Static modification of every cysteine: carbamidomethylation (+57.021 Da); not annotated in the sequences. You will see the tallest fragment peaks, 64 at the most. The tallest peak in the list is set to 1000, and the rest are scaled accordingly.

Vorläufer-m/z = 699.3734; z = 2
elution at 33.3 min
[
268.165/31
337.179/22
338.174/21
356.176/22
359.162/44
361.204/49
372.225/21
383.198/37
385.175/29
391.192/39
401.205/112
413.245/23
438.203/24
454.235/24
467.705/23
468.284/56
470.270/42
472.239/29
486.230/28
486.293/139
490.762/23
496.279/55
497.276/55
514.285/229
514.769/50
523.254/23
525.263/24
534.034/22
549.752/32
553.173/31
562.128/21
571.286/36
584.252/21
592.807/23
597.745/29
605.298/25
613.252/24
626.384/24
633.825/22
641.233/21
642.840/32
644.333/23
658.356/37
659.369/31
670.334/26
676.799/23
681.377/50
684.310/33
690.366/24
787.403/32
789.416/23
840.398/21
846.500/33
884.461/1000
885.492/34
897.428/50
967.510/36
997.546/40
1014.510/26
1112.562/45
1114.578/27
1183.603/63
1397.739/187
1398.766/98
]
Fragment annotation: y6 658.356, y7 +E 787.403, y8 +P 884.461, y9 +L 997.546, y10 +D 1112.562, y11 +A 1183.603, y12++ +T 642.840, b4 401.205, b5 +L 514.285, b9 967.510, y9-NH3++ 490.762, y12-H2O++ 633.825, b3-H2O 268.165, b4-H2O 383.198, b5-H2O 496.279, a5 486.293, prec-H2O++ 690.366, prec 1397.739, int. PENLA 525.263
Putative IDs: {"LTADLPENLAGQR": "99%"}
Error: +0.9 ppm; Bonds covered: 8 of 12; From protein: Pseudouridine synthase (CCNA_00485, A0A0H3C4T0); Position in protein: 27-39; Species: Caulobacter vibrioides; Residues the ladder does not order: N8-L9, A10-R13

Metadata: The sample was obtained from Caulobacter vibrioides NA1000. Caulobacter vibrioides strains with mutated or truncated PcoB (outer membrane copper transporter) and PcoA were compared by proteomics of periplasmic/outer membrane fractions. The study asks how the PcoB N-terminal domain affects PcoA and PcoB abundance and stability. Sample details: strain: NA1000; medium: PYE. Enzyme used for proteolysis: trypsin. The instrument was timsTOF Pro.